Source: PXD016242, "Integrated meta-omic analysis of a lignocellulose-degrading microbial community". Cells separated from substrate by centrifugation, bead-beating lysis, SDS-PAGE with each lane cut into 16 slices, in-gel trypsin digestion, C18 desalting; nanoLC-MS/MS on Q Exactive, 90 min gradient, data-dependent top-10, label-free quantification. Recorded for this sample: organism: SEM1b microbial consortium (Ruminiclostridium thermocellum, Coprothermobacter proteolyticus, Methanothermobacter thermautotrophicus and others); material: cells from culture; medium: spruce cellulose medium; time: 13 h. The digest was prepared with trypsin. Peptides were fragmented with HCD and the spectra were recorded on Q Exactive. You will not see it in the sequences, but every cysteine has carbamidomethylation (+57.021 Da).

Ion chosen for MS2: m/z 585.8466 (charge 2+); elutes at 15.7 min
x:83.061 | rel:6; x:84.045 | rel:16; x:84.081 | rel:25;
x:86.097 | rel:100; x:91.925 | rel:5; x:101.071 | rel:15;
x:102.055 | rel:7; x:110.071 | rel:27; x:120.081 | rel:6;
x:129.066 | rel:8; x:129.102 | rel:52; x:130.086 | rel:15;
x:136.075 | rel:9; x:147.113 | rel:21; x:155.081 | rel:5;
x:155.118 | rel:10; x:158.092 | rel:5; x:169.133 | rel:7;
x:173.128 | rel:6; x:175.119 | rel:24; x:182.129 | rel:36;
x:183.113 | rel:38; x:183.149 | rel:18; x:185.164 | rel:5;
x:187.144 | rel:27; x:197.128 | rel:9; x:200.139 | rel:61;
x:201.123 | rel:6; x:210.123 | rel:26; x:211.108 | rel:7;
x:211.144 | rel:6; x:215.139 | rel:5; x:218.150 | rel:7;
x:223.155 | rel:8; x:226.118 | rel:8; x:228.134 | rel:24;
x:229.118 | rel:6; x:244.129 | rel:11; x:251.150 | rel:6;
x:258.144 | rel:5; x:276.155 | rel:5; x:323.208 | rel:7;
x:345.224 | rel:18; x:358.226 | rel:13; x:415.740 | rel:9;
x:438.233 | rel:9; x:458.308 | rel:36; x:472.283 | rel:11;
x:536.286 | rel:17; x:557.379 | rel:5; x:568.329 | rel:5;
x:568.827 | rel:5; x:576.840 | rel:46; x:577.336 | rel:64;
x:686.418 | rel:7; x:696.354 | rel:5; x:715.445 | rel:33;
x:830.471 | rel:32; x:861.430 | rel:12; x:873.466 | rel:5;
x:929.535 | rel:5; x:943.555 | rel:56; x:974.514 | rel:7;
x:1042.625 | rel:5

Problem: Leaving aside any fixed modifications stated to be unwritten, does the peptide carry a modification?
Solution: No modifications to list.

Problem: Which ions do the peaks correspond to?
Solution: 84.045: E-H2O immonium; 84.081: K-NH3 immonium; 86.097: L/I immonium; 101.071: a1; 102.055: E immonium; 158.092: y1-NH3; 175.119: y1; 200.139: a2; 201.123: internal-LD-CO; 210.123: b2-H2O; 211.108: b2-NH3; 228.134: b2; 229.118: internal-LD; 244.129: internal-DK; 258.144: internal-KE; 323.208: b3-H2O; 345.224: y3; 358.226: y6++; 415.740: y7++; 438.233: b4-H2O; 458.308: y4; 472.283: y8++; 576.840: precursor-H2O++; 577.336: precursor-NH3++; 696.354: b6-NH3; 715.445: y6; 830.471: y7; 943.555: y8; 1042.625: y9

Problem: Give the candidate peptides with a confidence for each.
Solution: QVLDKEIGLR [near certain, 99%]